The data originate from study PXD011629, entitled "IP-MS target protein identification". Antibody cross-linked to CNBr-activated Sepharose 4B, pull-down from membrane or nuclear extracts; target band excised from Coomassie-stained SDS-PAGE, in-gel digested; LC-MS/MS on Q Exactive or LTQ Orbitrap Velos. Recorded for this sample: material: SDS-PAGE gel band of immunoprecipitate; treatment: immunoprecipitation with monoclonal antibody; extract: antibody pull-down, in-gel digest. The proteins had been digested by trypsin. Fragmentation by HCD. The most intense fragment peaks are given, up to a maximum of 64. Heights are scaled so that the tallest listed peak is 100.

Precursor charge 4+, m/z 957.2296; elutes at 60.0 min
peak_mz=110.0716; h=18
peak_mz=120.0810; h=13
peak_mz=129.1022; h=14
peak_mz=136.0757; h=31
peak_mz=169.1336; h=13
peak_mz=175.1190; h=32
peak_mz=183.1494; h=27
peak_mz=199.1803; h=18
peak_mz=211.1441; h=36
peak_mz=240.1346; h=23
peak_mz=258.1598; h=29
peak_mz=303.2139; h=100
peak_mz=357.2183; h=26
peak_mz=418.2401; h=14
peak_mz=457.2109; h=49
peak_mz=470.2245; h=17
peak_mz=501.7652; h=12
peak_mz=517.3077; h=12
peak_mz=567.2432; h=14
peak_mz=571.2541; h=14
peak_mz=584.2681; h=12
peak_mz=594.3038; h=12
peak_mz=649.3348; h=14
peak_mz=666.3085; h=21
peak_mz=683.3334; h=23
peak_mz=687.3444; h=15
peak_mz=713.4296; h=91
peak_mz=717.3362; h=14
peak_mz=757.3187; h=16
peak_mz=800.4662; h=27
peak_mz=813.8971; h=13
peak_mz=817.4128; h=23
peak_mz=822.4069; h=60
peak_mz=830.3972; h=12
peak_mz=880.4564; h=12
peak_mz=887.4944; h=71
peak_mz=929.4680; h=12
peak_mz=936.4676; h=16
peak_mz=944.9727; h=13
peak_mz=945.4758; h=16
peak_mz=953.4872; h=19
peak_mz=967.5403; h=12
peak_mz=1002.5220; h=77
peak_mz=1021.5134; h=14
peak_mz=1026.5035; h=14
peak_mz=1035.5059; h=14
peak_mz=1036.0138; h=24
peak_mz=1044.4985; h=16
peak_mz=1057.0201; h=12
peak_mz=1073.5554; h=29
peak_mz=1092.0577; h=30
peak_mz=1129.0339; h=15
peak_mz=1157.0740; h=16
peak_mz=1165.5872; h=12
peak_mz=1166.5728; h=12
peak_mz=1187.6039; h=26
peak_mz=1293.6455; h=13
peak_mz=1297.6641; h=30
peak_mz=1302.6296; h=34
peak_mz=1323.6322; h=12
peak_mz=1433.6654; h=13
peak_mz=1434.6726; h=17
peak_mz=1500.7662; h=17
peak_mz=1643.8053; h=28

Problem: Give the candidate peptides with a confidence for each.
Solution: (-17.03)-QKTENVFVDEPLIHATTYIPLMDNADSSPVVDKR, very strong

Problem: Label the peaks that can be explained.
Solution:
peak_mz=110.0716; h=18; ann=H immonium
peak_mz=120.0810; h=13; ann=F immonium
peak_mz=129.1022; h=14; ann=none
peak_mz=136.0757; h=31; ann=Y immonium
peak_mz=169.1336; h=13; ann=none
peak_mz=175.1190; h=32; ann=y_1
peak_mz=183.1494; h=27; ann=int(PL-CO)
peak_mz=199.1803; h=18; ann=none
peak_mz=211.1441; h=36; ann=int(PL)
peak_mz=240.1346; h=23; ann=b_2
peak_mz=258.1598; h=29; ann=none
peak_mz=303.2139; h=100; ann=y_2
peak_mz=357.2183; h=26; ann=y_6++
peak_mz=418.2401; h=14; ann=y_3
peak_mz=457.2109; h=49; ann=int(PLMD)
peak_mz=470.2245; h=17; ann=b_4
peak_mz=501.7652; h=12; ann=y_9++
peak_mz=517.3077; h=12; ann=y_4
peak_mz=567.2432; h=14; ann=b_5-NH3
peak_mz=571.2541; h=14; ann=int(PLMDN)
peak_mz=584.2681; h=12; ann=b_5
peak_mz=594.3038; h=12; ann=y_11++
peak_mz=649.3348; h=14; ann=none
peak_mz=666.3085; h=21; ann=b_6-NH3
peak_mz=683.3334; h=23; ann=b_6
peak_mz=687.3444; h=15; ann=none
peak_mz=713.4296; h=91; ann=y_6
peak_mz=717.3362; h=14; ann=y_13++
peak_mz=757.3187; h=16; ann=none
peak_mz=800.4662; h=27; ann=y_7
peak_mz=813.8971; h=13; ann=y_15-NH3++
peak_mz=817.4128; h=23; ann=b_14++
peak_mz=822.4069; h=60; ann=y_15++
peak_mz=830.3972; h=12; ann=b_7
peak_mz=880.4564; h=12; ann=none
peak_mz=887.4944; h=71; ann=y_8
peak_mz=929.4680; h=12; ann=b_8
peak_mz=936.4676; h=16; ann=none
peak_mz=944.9727; h=13; ann=b_17-H2O++
peak_mz=945.4758; h=16; ann=b_17-NH3++
peak_mz=953.4872; h=19; ann=none
peak_mz=967.5403; h=12; ann=none
peak_mz=1002.5220; h=77; ann=y_9
peak_mz=1021.5134; h=14; ann=none
peak_mz=1026.5035; h=14; ann=none
peak_mz=1035.5059; h=14; ann=b_18++
peak_mz=1036.0138; h=24; ann=b_18++ 13C
peak_mz=1044.4985; h=16; ann=b_9
peak_mz=1057.0201; h=12; ann=none
peak_mz=1073.5554; h=29; ann=y_10
peak_mz=1092.0577; h=30; ann=b_19++
peak_mz=1129.0339; h=15; ann=none
peak_mz=1157.0740; h=16; ann=y_21-NH3++
peak_mz=1165.5872; h=12; ann=y_21++
peak_mz=1166.5728; h=12; ann=none
peak_mz=1187.6039; h=26; ann=y_11
peak_mz=1293.6455; h=13; ann=none
peak_mz=1297.6641; h=30; ann=none
peak_mz=1302.6296; h=34; ann=y_12
peak_mz=1323.6322; h=12; ann=none
peak_mz=1433.6654; h=13; ann=y_13
peak_mz=1434.6726; h=17; ann=y_13 13C
peak_mz=1500.7662; h=17; ann=none
peak_mz=1643.8053; h=28; ann=y_15

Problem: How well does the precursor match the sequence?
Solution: Calculated m/z: 957.2306; error: -1.0 ppm.

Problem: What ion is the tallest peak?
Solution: At m/z 303.2139 the ion is y_2, which denotes the last 2 residues (KR), charge 1+.

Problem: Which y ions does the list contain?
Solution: y1, y2, y3, y4, y6, y7, y8, y9, y10, y11, y12, y13, y15 and y21.

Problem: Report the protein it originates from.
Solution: Kinectin (KTN1, Q86UP2, Homo sapiens), residues 216 to 249.